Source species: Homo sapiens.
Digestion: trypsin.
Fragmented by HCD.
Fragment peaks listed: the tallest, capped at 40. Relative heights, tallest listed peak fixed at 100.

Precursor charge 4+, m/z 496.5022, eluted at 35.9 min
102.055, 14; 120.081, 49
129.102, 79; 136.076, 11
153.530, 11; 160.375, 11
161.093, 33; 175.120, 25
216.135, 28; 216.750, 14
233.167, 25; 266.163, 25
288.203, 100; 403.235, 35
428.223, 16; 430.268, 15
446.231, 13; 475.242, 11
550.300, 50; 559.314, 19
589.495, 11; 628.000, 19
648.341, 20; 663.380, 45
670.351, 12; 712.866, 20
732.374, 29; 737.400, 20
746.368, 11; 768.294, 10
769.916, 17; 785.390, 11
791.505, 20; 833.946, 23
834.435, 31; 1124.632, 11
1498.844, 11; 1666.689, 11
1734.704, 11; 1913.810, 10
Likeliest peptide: TSKELEDM[Oxidation]NQKLFDLR
How sure: fairly confident, 90%
Mods: oxidation on M8
Chemical formula: C84H139N23O30S
Theoretical neutral mass: 1981.9779 Da
Precursor mass error: +0.9 ppm
Explained intensity: 45%
Species: Homo sapiens
Neutral mass: 1981.980 Da
Residues the ladder does not order: T1-E4, E6-K11
Explained peaks:
mz,ion
175.120,y1 +R
288.203,y2 +L
403.235,y3 +D
550.300,y4 +F
663.380,y5 +L
446.231,b4
559.314,b5 +L
670.351,b6-18
161.093,a2
216.135,internal SK
102.055,imm. E
120.081,imm. F